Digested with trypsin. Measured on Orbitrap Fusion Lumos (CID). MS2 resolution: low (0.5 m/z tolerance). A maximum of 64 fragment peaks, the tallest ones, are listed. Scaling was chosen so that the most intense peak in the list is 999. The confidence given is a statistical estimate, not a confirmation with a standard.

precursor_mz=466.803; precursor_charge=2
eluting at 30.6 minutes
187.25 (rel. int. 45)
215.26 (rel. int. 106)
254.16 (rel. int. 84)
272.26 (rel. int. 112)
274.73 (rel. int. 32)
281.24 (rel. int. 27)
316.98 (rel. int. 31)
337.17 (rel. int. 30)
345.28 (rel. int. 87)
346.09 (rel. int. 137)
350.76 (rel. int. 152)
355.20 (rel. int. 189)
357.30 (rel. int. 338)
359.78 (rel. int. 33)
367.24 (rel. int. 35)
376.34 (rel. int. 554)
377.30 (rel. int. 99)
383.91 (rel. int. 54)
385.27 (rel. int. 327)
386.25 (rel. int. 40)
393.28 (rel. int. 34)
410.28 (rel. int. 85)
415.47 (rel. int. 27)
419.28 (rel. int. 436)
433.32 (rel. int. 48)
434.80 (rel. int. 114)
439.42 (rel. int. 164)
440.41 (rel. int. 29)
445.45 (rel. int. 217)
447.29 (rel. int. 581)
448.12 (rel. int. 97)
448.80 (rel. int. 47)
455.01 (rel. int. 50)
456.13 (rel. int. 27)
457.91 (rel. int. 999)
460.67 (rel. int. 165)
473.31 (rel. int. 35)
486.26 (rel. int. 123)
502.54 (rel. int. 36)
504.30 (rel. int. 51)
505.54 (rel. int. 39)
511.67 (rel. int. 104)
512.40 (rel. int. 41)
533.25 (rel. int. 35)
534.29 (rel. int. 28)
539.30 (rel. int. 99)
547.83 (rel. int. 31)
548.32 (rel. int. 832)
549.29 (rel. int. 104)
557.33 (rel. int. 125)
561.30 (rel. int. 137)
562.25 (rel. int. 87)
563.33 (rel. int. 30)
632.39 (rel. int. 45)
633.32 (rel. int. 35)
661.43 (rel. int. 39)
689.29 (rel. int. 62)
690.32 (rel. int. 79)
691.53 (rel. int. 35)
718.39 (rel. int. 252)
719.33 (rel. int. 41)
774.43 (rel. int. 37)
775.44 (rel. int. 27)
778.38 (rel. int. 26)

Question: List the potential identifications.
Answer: LTGLTAK[+229.1629] (high)

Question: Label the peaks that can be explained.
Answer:
187.25: a2
215.26: b2
254.16: b3-H2O
272.26: b3
359.78: y5++
367.24: b4-H2O
376.34: y1
377.30: y1 isotope
385.27: b4
386.25: b4 isotope
410.28: y6++
447.29: y2
448.12: y2 isotope
457.91: prec-H2O++
486.26: b5
539.30: b6-H2O
548.32: y3
549.29: y3 isotope
557.33: b6
661.43: y4
718.39: y5
719.33: y5 isotope

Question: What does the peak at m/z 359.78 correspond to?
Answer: The peak at m/z 359.78 is assigned to y5++, which represents the last 5 residues (GLTAK), charge 2+.

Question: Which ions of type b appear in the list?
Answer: b2, b3, b4, b5 and b6.

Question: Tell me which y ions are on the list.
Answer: y1, y2, y3, y4, y5 and y6.

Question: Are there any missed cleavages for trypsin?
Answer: Count: 0.